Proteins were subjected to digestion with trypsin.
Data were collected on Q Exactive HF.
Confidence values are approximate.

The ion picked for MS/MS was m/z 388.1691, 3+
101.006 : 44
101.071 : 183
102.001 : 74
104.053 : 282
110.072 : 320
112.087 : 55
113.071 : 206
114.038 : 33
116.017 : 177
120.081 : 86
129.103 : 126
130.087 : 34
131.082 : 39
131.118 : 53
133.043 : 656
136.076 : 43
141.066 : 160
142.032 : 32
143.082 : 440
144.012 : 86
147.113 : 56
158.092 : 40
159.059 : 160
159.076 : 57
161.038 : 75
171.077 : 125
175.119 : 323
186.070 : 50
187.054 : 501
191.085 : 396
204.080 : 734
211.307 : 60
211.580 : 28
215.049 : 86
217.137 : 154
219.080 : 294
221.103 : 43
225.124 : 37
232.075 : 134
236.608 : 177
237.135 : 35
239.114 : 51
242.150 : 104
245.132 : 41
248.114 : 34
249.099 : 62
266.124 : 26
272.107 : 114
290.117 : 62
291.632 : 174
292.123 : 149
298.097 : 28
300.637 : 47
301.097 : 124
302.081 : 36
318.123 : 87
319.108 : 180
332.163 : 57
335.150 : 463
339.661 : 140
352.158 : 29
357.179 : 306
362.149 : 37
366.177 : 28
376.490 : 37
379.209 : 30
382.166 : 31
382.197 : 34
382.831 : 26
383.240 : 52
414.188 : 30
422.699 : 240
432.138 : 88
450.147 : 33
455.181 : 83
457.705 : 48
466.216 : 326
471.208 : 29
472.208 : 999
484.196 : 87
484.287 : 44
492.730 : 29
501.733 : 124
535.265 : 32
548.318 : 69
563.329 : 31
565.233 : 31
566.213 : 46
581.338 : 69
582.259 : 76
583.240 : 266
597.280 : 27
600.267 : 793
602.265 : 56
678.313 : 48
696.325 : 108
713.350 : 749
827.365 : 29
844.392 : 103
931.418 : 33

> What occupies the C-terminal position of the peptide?
Arginine, R.

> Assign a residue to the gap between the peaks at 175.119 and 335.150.
Gap of 160.031 observed, consistent with residue mass 160.031 for cysteine (C) with carbamidomethylation.

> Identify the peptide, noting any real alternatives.
C(cam)ASMLQHC(cam)R, 99%

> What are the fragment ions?
Imm-Q: 101.071
Imm-M: 104.053
Imm-H: 110.072
Imm-R-NH3: 112.087
int AS-CO: 131.082
a1: 133.043
int AS-H2O: 141.066
y1-NH3: 158.092
int AS: 159.076
y1: 175.119
int SM-CO: 191.085
a2: 204.080
int ML-CO: 217.137
int SM: 219.080
b2: 232.075
y3++: 236.608
int LQ: 242.150
int ML: 245.132
int QH: 266.124
int ASM-H2O: 272.107
int ASM: 290.117
y4-NH3++: 292.123
int HC(cam): 298.097
y4++: 300.637
b3-H2O: 301.097
y2-NH3: 318.123
b3: 319.108
int SML: 332.163
y2: 335.150
y5++: 357.179
int LQH: 379.209
p-H2O+++: 382.166
y6-NH3++: 414.188
y6++: 422.699
b4-H2O: 432.138
b4: 450.147
y3-NH3: 455.181
y7-NH3++: 457.705
y7++: 466.216
y3: 472.208
y8-H2O++: 492.730
y8++: 501.733
y4-H2O: 582.259
y4-NH3: 583.240
y4: 600.267
y5-NH3: 696.325
y5: 713.350
y6-NH3: 827.365
y6: 844.392
y7: 931.418

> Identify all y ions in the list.
y1, y2, y3, y4, y5, y6, y7 and y8.